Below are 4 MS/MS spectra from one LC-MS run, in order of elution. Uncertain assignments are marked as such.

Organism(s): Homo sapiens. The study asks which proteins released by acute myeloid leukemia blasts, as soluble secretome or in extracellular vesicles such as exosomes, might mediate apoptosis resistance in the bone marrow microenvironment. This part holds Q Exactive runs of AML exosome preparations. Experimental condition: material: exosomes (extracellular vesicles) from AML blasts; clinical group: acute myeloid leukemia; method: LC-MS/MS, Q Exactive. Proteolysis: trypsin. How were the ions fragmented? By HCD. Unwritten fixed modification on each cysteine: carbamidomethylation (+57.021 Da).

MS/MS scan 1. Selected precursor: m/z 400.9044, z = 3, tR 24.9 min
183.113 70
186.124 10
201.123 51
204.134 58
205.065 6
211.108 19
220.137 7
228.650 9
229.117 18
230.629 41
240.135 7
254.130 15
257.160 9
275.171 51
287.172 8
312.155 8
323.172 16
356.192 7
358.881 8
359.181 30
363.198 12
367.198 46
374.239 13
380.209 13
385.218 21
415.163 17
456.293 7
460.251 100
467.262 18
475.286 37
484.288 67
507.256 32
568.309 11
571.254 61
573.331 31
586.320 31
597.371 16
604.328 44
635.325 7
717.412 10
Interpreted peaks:
| m/z | ion |
|---|---|
| 204.13 | y2 |
| 275.17 | y3 |
| 374.24 | y4 |
| 475.29 | y5 |
| 604.33 | y6 |
| 717.41 | y7 |
| 257.16 | b2 |
| 385.22 | b3 |
| 484.29 | b4 |
| 597.37 | b5 |
| 186.12 | y2-H2O |
| 586.32 | y6-H2O |
| 240.14 | b2-NH3 |
| 467.26 | b4-NH3 |
| 456.29 | a4 |
| 356.19 | internal QQV |
First choice: KQQVLETVAGK 99%
Precursor neutral mass: 1199.691 Da

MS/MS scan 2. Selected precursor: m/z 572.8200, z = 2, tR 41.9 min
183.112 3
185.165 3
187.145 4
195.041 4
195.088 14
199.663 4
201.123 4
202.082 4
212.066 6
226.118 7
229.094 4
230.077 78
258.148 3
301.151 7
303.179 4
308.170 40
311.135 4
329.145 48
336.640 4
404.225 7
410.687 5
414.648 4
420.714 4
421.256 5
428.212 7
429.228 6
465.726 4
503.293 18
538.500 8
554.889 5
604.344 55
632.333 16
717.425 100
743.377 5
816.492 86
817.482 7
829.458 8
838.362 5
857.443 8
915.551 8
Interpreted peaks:
| m/z | ion |
|---|---|
| 303.18 | y2 |
| 404.23 | y3 |
| 503.29 | y4 |
| 604.34 | y5 |
| 717.43 | y6 |
| 816.49 | y7 |
| 230.08 | b2 |
| 329.15 | b3 |
| 428.21 | b4 |
| 212.07 | b2-H2O |
| 311.14 | b3-H2O |
| 202.08 | a2 |
| 301.15 | a3 |
| 183.11 | internal TV-H2O |
| 201.12 | internal TV |
First choice: N[Deamidated]NVVITVTQR 50% or NN[Deamidated]VVITVTQR 50%
Precursor neutral mass: 1143.625 Da

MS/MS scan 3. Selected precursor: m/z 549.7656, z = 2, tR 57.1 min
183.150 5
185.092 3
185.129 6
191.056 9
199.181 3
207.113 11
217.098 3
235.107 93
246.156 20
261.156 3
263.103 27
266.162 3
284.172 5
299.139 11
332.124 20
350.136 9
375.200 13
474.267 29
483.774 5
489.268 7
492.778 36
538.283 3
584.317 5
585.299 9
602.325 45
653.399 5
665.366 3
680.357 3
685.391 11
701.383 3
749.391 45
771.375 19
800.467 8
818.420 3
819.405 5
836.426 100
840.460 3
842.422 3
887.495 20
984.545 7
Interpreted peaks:
| m/z | ion |
|---|---|
| 246.16 | y2 |
| 375.20 | y3 |
| 474.27 | y4 |
| 602.33 | y5 |
| 749.39 | y6 |
| 836.43 | y7 |
| 263.10 | b2 |
| 350.14 | b3 |
| 584.32 | y5-H2O |
| 585.30 | y5-NH3 |
| 818.42 | y7-H2O |
| 819.41 | y7-NH3 |
| 332.12 | b3-H2O |
| 235.11 | a2 |
First choice: DFSFQVEAR 99%
Precursor neutral mass: 1097.517 Da

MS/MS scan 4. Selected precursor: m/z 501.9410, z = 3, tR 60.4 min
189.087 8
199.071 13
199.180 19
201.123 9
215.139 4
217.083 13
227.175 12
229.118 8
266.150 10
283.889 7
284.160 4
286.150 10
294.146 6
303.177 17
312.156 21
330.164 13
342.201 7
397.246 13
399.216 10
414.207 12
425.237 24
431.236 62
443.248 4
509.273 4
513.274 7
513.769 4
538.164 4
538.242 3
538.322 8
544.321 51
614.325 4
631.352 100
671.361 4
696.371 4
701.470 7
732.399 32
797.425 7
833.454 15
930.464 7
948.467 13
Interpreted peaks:
| m/z | ion |
|---|---|
| 303.18 | y2 |
| 431.24 | y3 |
| 544.32 | y4 |
| 631.35 | y5 |
| 732.40 | y6 |
| 833.45 | y7 |
| 948.47 | y8 |
| 217.08 | b2 |
| 330.16 | b3 |
| 443.25 | b4 |
| 671.36 | b6 |
| 286.15 | y2-NH3 |
| 414.21 | y3-NH3 |
| 614.33 | y5-NH3 |
| 930.46 | y8-H2O |
| 199.07 | b2-H2O |
| 312.16 | b3-H2O |
| 425.24 | b4-H2O |
| 538.32 | b5-H2O |
| 189.09 | a2 |
| 199.18 | internal LL-CO |
| 201.12 | internal SL |
| 227.18 | internal LL |
| 229.12 | internal LD |
| 342.20 | internal LLD |
First choice: ESLLLDTTSLQQR 99%
Precursor neutral mass: 1502.801 Da